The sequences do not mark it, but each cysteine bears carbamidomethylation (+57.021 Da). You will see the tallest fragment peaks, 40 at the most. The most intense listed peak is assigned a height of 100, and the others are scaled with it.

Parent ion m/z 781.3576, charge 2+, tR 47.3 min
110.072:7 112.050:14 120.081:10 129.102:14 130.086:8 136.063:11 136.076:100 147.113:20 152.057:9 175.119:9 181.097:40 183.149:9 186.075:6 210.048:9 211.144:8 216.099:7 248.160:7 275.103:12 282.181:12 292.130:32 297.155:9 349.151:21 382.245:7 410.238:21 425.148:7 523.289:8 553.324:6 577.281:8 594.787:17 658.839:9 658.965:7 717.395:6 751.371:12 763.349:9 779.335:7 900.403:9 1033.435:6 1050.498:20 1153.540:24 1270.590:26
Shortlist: {"YQGYGGNANNFQTK": 0.99}
Theoretical neutral mass: 1560.6957 Da
Error: +3.2 ppm
Matched intensity: 50%
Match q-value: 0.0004
Source protein: BPTI/Kunitz inhibitor domain-containing protein (CELE_K10D3.4, Q21418)
Position in protein: 205-218
Interpreted peaks:
immonium F	120.081
y1-H2O	129.102
y1-NH3	130.086
immonium Y	136.076
y1	147.113
y2	248.160
b2-NH3	275.103
b2	292.130
b3	349.151
y4	523.289
y6	751.371
y10	1050.498
y12	1270.590

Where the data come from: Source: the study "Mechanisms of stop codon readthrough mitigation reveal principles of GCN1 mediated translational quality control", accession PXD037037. The study's record names Caenorhabditis elegans and Homo sapiens. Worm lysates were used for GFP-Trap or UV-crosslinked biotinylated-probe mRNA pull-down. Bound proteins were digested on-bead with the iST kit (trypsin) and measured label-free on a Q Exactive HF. Digestion of the proteins employed trypsin. Precursors were fragmented using HCD; instrument: Q Exactive HF.